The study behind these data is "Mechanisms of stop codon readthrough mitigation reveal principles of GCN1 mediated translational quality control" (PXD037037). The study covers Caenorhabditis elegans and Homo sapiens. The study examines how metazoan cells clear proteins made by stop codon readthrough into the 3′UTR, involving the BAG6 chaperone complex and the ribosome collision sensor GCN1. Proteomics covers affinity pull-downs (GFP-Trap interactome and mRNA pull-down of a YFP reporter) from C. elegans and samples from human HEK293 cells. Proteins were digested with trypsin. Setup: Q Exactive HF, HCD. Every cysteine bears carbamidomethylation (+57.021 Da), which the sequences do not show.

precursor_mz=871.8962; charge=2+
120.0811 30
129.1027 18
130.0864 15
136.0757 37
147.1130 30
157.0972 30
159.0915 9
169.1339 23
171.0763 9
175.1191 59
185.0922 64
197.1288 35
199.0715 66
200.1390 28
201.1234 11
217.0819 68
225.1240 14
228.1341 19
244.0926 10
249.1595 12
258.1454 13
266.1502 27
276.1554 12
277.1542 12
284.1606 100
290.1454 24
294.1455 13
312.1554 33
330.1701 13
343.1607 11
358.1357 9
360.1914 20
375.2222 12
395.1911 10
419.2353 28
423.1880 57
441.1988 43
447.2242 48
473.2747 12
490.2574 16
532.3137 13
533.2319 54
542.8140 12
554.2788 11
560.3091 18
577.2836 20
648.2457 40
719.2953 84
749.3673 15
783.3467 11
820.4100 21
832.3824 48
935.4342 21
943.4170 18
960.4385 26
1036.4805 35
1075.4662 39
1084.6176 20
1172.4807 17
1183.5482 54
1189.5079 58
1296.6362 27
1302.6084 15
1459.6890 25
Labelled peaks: y1 175.1191; a2 197.1288; internal-SE-H2O 199.0715; internal-LN-CO 200.1390; internal-LS 201.1234; internal-SE 217.0819; b2 225.1240; internal-LN 228.1341; internal-DQ 244.0926; a3 284.1606; y2 290.1454; b3-H2O 294.1455; b3 312.1554; internal-LND 343.1607; internal-NDQ 358.1357; b4-H2O 423.1880; b4 441.1988; y4 533.2319; b5 554.2788; y6 719.2953; b7 783.3467; y7 832.3824; y8-NH3 943.4170; y8 960.4385; y9 1075.4662; y10-NH3 1172.4807; y10 1189.5079
Assignment: [-17.0265]-QLSELNDQLADNEDR (confident, 99%)
Modified residues: cyclisation to pyroglutamate on the N-terminus
Molecular formula: C70H111N21O31
Monoisotopic mass: 1741.7755 Da
Precursor mass error: +1.4 ppm
Share of listed intensity explained: 53%
Backbone bonds with an ion: 11 of 14
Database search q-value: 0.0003
Protein match: Myosin-4 (unc-54, P02566)
Residues: 927-941
Observed mass: 1741.778 Da
Stretches of unproven order: Q1-L2, A10-D11, N12-E13
Another precursor seems to contribute: SPVYLFTDATASDVEK (2+), giving y1 147.1130; b2 185.0922; y2 276.1554; y3 375.2222; b4 447.2242; b5 560.3091; y5 577.2836; y7 749.3673; y8 820.4100; y9 935.4342; y10 1036.4805; y11 1183.5482; y12 1296.6362; y13 1459.6890